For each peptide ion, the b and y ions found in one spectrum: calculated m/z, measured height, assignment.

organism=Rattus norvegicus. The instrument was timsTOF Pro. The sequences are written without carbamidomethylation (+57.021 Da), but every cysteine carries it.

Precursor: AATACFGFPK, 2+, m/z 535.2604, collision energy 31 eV
244.166 932 y2+
448.255 599 y4+
595.324 999 y5+
755.354 219 y6+
826.392 542 y7+
927.439 228 y8+

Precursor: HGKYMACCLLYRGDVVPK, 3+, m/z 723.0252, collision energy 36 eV
244.166 821 y2+
323.183 626 b3+
343.234 542 y3+
442.302 677 y4+
486.246 457 b4+
561.238 872 b9++
614.351 525 y6+
617.780 965 b10++
688.324 660 b6+
777.362 728 b12++
841.415 559 y14++
863.387 483 b14++
912.921 999 b15++
962.455 694 b16++
986.994 728 y16++
1015.505 457 y17++
1046.599 660 y9+

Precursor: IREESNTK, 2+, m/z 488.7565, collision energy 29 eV
248.160 999 y2+
270.192 493 b2+
362.203 276 y3+
399.235 329 b3+
449.235 513 y4+
528.278 335 b4+
578.278 309 y5+
615.310 506 b5+
707.321 467 y6+
729.353 776 b6+
830.400 138 b7+

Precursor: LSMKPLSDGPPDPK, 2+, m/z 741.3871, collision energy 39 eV
244.166 414 y2+
610.320 712 y6+
670.396 117 b6+
725.346 999 y7+
812.378 372 y8+
872.455 308 b8+
1022.515 330 y10+
1238.609 563 b12+
1281.651 446 y12+

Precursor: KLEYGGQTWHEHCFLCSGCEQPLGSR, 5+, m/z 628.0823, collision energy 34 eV
319.172 385 y3+
432.257 109 y4+
529.309 999 y5+
591.314 165 b5+
657.368 146 y6+
733.844 94 b12++
776.394 241 b7+
786.410 80 y7+
887.394 144 b14++
943.936 170 b15++
1063.521 21 b9+

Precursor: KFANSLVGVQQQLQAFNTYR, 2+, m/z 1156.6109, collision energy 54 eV
461.251 689 b4+
661.367 999 b6+
700.341 971 y5+
760.435 718 b7+
771.378 746 y6+
899.437 746 y7+
916.525 464 b9+
1012.521 422 y8+
1140.580 689 y9+
1172.642 549 b11+
1413.785 352 b13+
1552.787 492 y13+

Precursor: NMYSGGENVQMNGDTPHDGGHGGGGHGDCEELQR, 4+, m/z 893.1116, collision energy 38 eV
246.091 397 b2+
409.154 999 b3+
416.262 366 y3+
417.692 343 y6++
496.186 663 b4+
553.208 480 b5+
610.229 290 b6+
674.347 328 y5+
739.272 359 b7+
811.840 465 y16++
834.377 625 y6+
853.315 404 b8+
869.353 534 y17++
952.383 671 b9+
986.409 572 y19++
1006.426 267 y8+
1036.933 351 y20++
1080.442 282 b10+
1094.447 320 y21++
1122.957 679 y22++
1143.485 92 y9+
1311.017 480 b27++

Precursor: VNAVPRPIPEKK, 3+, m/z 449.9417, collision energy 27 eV
214.119 125 b2+
275.208 511 y2+
285.156 375 b3+
434.274 470 y7++
482.801 767 y8++
501.303 392 y4+
532.335 583 y9++
567.853 624 y10++
624.875 999 y11++
711.440 363 y6+
964.594 190 y8+

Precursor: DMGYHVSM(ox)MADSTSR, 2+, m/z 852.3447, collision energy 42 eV
262.151 904 y2+
450.231 789 y4+
565.258 484 y5+
604.218 936 b5+
636.295 999 y6+
703.287 631 b6+
767.335 305 y7+
790.319 736 b7+
914.371 95 y8+
1001.403 610 y9+
1100.471 547 y10+
1254.459 400 b11+

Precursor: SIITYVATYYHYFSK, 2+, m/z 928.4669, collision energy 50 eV
381.213 526 y3+
544.277 607 y4+
681.336 432 y5+
748.424 810 b7+
844.399 580 y6+
1007.462 999 y7+
1108.510 648 y8+
1179.547 661 y9+
1278.615 162 y10+

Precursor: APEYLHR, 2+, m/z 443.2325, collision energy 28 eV
298.140 216 b3+
312.178 313 y2+
425.262 415 y3+
461.203 183 b4+
588.325 999 y4+
711.346 206 b6+
717.368 477 y5+
814.421 305 y6+

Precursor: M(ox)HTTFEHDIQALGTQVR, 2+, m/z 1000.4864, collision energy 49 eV
285.102 999 b2+
634.265 630 b5+
673.399 465 y6+
744.436 753 y7+
872.495 712 y8+
900.367 985 b7+
1015.394 794 b8+
1237.665 534 y11+

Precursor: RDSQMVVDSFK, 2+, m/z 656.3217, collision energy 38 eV
294.181 515 y2+
359.167 693 b3+
381.213 300 y3+
487.226 362 b4+
496.240 337 y4+
595.309 362 y5+
618.266 999 b5+
694.377 460 y6+
717.335 447 b6+
816.403 343 b7+
825.417 190 y7+
931.430 159 b8+
953.476 202 y8+
1018.462 153 b9+
1165.531 135 b10+

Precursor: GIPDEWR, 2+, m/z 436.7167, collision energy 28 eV
361.198 210 y2+
490.241 680 y3+
512.235 546 b5+
605.268 798 y4+
702.321 999 y5+